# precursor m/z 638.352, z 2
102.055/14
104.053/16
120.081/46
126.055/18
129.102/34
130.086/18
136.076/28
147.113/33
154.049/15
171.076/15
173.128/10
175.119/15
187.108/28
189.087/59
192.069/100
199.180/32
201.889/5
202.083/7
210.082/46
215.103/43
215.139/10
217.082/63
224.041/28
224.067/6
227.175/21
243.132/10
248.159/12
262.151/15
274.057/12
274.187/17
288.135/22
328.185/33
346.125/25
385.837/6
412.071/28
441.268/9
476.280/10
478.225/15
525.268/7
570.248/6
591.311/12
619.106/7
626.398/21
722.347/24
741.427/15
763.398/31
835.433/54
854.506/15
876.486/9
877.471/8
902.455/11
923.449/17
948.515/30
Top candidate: DVIILMDSITR - 0.99
PTMs: none | Calculated mass: 1274.6904 Da | Intensity explained: 23% | Protein: Transcription termination factor Rho (rho, Q03222) | Location: 258-268 | Species: Bacillus subtilis | Neutral mass: 1274.689 Da
Assigned peaks:
104.053  imm(M)
175.119  y1
187.108  a2
215.103  b2
328.185  b3
441.268  b4
476.280  y4
591.311  y5
722.347  y6
835.433  y7
948.515  y8

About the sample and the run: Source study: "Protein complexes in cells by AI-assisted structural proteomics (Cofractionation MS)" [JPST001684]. The sample material stems from Bacillus subtilis subsp. subtilis str. 168. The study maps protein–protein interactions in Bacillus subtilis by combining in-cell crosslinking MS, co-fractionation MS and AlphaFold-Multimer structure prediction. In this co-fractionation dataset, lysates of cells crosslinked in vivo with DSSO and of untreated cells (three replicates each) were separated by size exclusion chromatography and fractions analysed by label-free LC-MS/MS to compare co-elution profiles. Experimental condition: strain: 168. The sample was digested using trypsin. Mass spectrometer: Q Exactive.